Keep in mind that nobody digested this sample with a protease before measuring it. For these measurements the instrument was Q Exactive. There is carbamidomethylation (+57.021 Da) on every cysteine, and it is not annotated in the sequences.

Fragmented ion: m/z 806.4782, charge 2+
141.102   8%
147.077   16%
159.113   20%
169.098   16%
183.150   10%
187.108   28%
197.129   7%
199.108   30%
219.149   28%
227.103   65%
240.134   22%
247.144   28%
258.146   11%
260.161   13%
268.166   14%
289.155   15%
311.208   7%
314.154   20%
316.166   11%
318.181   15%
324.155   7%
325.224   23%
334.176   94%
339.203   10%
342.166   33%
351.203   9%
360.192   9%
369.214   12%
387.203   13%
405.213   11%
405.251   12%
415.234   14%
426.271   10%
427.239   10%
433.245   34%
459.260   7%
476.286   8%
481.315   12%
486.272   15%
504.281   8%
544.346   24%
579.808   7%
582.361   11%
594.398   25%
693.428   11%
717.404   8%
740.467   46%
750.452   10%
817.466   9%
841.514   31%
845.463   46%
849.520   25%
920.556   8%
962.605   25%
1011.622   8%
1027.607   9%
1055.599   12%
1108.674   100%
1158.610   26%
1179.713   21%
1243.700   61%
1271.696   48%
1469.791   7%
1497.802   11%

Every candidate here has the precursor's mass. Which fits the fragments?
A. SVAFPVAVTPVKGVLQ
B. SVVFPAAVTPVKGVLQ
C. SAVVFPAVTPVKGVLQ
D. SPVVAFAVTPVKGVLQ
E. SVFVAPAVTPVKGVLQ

The answer is E, SVFVAPAVTPVKGVLQ.

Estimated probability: 0.99
Labelled peaks: y11 at 1108.674; b3 at 334.176; y7 at 740.467; b4 at 433.245; y8 at 841.514; b2 at 187.108; PVKGVL internal at 594.398; y5 at 544.346; PVK internal at 325.224; APA internal at 240.134; y12 at 1179.713; a2 at 159.113; b2-H2O at 169.098; y1 at 147.077; b5-H2O at 486.272; FVA internal at 318.181; b4-H2O at 415.234; VAP internal at 268.166; y2 at 260.161; a4 at 405.251; PVKGV internal at 481.315; PAVT internal at 369.214; b3-H2O at 316.166; VAPA internal at 339.203; TPVK internal at 426.271; b5 at 504.281; a5 at 476.286; y10 at 1011.622